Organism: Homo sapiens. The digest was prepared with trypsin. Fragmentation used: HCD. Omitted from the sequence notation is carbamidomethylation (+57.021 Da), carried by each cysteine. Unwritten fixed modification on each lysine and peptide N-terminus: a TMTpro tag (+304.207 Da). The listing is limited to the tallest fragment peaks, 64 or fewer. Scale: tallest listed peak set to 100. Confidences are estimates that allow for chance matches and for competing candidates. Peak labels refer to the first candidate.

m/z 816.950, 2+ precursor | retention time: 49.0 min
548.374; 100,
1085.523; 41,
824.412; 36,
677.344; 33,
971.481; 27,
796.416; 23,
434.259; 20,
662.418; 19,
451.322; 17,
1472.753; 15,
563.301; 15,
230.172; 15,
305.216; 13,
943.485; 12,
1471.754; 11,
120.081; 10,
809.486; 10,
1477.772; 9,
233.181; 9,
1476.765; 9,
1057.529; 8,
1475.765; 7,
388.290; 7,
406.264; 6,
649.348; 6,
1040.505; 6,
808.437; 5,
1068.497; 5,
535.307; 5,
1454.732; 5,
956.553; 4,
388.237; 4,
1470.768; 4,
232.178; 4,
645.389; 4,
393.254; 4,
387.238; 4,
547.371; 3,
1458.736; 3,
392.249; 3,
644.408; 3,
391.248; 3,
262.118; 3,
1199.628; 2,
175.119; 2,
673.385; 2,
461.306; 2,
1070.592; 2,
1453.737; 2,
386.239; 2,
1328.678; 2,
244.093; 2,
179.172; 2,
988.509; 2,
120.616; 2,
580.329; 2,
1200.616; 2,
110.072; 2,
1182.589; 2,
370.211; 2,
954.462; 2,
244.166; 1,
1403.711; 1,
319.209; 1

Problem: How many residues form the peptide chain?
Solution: It contains 8 residues.

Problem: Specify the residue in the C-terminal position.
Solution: Lysine (K).

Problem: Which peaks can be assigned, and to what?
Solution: 451.322 is y1, 548.374 is y2, 662.418 is y3, 809.486 is y4, 956.553 is y5, 1070.592 is y6, 434.259 is b1, 563.301 is b2, 677.344 is b3, 824.412 is b4, 971.481 is b5, 1085.523 is b6, 1182.589 is b7, 644.408 is y3-H2O, 645.389 is y3-NH3, 954.462 is b5-NH3, 1068.497 is b6-NH3, 406.264 is a1, 535.307 is a2, 649.348 is a3, 796.416 is a4, 943.485 is a5, 1057.529 is a6, 808.437 is p-NH3++, 244.093 is internal EN, 262.118 is internal NF, 120.081 is imm F, 305.216 is intact tag

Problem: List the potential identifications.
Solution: EENFFNPK
Confidence in the match: 99%